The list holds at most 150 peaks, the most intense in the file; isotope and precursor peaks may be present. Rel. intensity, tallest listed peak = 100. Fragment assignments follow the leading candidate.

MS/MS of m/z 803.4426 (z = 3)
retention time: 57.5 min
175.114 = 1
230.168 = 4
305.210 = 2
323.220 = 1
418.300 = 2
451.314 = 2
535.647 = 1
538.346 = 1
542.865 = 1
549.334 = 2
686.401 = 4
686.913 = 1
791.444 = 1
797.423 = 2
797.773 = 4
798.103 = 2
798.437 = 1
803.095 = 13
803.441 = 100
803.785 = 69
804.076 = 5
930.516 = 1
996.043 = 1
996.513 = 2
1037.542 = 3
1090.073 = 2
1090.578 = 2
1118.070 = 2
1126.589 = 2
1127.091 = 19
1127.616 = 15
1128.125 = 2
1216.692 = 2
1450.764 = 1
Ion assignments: 451.314 is y1 +K[TMTpro] | 538.346 is y2 +S | 686.401 is y7²⁺ | 930.516 is y11²⁺ | 996.043 is y12²⁺ +M | 418.300 is b1 +[TMTpro]-L | 549.334 is b2 +M | 1037.542 is b6 | 797.773 is parent-NH3³⁺ | 798.103 is parent-NH3³⁺ iso1 | 798.437 is parent-NH3³⁺ iso2
Top hit: [TMTpro]-LMIEMDGTENK[TMTpro]SK[TMTpro]
Reliability: 0.90
Elemental formula: C85[13C]21H181N19[15N]6O32S2 | Error: -8.8 ppm | Bond coverage: 5 of 12 | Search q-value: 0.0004 | Residues the ladder does not order: I3-D6, G7-K11

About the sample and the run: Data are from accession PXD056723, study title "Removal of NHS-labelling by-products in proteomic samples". The study's record names Homo sapiens and Bos taurus. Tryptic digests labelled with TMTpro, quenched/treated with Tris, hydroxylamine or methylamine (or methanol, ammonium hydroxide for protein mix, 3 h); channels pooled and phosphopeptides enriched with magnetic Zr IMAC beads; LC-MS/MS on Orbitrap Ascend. Sample conditions: strain: Expi293; material: cell line tryptic peptides; treatment: Tris quench. The proteins had been digested by trypsin. Recorded with HCD fragmentation (instrument: Orbitrap Ascend).